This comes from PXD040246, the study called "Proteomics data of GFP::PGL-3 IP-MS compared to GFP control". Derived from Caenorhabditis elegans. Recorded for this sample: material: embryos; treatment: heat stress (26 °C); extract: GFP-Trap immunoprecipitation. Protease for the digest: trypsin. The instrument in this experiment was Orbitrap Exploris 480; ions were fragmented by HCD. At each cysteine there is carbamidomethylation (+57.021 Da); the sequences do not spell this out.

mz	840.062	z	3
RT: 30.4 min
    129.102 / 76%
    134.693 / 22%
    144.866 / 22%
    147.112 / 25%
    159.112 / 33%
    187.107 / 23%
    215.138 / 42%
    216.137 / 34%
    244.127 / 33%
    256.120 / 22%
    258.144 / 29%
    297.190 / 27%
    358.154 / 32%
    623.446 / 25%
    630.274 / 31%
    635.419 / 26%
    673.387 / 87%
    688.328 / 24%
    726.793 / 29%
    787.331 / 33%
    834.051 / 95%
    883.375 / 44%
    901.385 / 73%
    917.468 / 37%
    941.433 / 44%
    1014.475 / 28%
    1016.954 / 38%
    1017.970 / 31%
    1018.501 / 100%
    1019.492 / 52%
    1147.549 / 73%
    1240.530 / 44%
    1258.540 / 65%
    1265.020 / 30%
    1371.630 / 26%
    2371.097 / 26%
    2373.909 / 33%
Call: ELDKANDDIEDLETDEPAKTEK
Certainty: 99%
Next best: none close
Modified residues: none
Elemental formula: C104H168N26O46
Share of listed intensity explained: 68%
Bonds covered: 11 of 21
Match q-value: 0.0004
Protein match: WDHD1/CFT4 second beta-propeller domain-containing protein (ctf-4, Q19520)
Fragment ions: 1018.501 [y(9)], 834.051 [precursor-H2O 3+], 673.387 [y(6)], 129.102 [y(1)-H2O], 901.385 [b(8)], 1147.549 [y(10)], 1258.540 [b(11)], 883.375 [b(8)-H2O], 1240.530 [b(11)-H2O], 215.138 [a(2)], 1016.954 [y(18) 2+], 917.468 [y(8)], 244.127 [internal-DK], 358.154 [b(3)], 258.144 [y(2)-H2O], 1014.475 [b(9)], 297.190 [internal-PAK], 1371.630 [b(12)], 2371.097 [y(21)-H2O], 147.112 [y(1)], 688.328 [y(12) 2+]